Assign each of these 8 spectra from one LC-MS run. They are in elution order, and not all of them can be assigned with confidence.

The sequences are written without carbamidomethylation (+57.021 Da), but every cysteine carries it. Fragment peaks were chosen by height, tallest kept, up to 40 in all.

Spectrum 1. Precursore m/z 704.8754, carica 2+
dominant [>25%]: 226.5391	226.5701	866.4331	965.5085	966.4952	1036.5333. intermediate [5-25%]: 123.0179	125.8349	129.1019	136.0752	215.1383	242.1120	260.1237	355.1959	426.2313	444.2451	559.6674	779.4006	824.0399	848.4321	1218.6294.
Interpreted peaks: y8 at 866.4331; y9 at 965.5085; y10 at 1036.5333; b3 at 260.1237; y7 at 779.4006; b5-H2O at 426.2313; b5 at 444.2451; internal-TL at 215.1383; b3-H2O at 242.1120; b4-H2O at 355.1959; y8-H2O at 848.4321
Sequence: TGTLAVSGFIEASR
How sure: fairly confident, 90%

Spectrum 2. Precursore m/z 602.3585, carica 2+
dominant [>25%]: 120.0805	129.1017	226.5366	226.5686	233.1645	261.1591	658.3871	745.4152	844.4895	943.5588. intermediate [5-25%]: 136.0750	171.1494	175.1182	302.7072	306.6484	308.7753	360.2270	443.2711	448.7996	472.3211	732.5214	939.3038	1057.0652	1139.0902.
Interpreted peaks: y7 at 745.4152; b2 at 261.1591; a2 at 233.1645; F immonium at 120.0805; y8 at 844.4895; y9 at 943.5588; y6 at 658.3871; b3 at 360.2270; y1 at 175.1182; y4 at 472.3211
Sequence: FLVVSGEAIIR
How sure: confident, 99%

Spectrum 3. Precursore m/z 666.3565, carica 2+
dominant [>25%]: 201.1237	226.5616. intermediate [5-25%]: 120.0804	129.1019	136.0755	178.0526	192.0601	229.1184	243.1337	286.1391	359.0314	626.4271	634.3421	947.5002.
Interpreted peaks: a2 at 201.1237; b3 at 286.1391; b2 at 229.1184; y1-H2O at 129.1019; y9 at 947.5002; y6 at 634.3421
Sequence: DLGVDVVIESTGK
How sure: fairly confident, 90%

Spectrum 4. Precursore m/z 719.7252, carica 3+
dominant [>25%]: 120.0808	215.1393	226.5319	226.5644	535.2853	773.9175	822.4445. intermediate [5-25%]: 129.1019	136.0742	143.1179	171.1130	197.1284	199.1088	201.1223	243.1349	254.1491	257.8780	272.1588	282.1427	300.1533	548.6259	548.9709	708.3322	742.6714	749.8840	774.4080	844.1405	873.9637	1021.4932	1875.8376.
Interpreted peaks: y14++ at 822.4445; a2 at 215.1393; y4 at 535.2853; y13++ at 773.9175; y1-H2O at 129.1019; b3 at 300.1533; a3 at 272.1588; b2 at 243.1349; Y immonium at 136.0742; b3-H2O at 282.1427
Sequence: ELGITPPTSWADLIKPQYK
How sure: fairly confident, 90%

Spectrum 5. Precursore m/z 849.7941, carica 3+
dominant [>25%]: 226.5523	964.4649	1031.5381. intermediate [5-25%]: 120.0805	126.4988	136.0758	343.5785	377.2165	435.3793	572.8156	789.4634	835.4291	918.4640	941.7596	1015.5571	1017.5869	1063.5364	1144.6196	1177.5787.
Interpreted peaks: y9 at 964.4649; b9 at 1031.5381; y8 at 835.4291; b10 at 1144.6196; y11 at 1177.5787; b8 at 918.4640; y10 at 1063.5364; y3 at 377.2165; b10++ at 572.8156; F immonium at 120.0805
Sequence: VFEKDIDAILILNVESSNAVTTR
How sure: fairly confident, 90%

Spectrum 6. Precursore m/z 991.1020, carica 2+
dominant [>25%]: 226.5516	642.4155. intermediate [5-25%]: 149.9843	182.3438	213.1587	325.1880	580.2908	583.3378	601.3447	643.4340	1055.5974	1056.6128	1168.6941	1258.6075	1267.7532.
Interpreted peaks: y6 at 642.4155; y11 at 1168.6941; b6 at 601.3447; y10 at 1055.5974; b6-H2O at 583.3378; y12 at 1267.7532
Sequence: ILTSSVLVLNGELPLVSVK
How sure: tentative, 45%
Lower-ranked matches: ILTSSVLVINGEIPLVSVK (tentative, 45%)
The sequence fits with Ile and with Leu.

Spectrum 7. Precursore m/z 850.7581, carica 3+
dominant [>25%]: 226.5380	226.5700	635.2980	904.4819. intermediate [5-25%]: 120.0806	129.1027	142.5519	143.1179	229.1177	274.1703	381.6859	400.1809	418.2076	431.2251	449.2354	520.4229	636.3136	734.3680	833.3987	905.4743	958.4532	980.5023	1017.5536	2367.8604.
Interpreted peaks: y10 at 904.4819; y7 at 635.2980; y8 at 734.3680; y11 at 1017.5536; y5 at 449.2354; b4 at 400.1809; F immonium at 120.0806; y1-H2O at 129.1027; b9-NH3 at 958.4532; a2 at 143.1179; internal-EV at 229.1177; y5-H2O at 431.2251
Sequence: AVNDVSFELSENEVLGIVGETGSGK
How sure: fairly confident, 90%

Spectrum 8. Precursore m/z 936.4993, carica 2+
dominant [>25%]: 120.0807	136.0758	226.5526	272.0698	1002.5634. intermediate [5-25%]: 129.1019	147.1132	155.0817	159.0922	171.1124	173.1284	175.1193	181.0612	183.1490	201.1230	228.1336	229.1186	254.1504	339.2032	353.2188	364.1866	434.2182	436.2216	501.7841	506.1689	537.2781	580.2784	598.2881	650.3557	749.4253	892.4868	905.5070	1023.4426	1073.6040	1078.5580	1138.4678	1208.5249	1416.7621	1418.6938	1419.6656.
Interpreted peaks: F immonium at 120.0807; y1-H2O at 129.1019; y8 at 892.4868; y12 at 1416.7621; y9 at 1078.5580; b2 at 229.1186; W immonium at 159.0922; internal-QPL at 339.2032; a2 at 201.1230; y4 at 434.2182; y1 at 147.1132
Sequence: IDVQPLQWPTFLDATK
How sure: fairly confident, 90%

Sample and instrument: The sample was obtained from Fervidobacterium changbaicum. Sample details: strain: CBS-1; genome: CP026721. Enzymatic digestion was performed using trypsin. The instrument used was Orbitrap Exploris 480.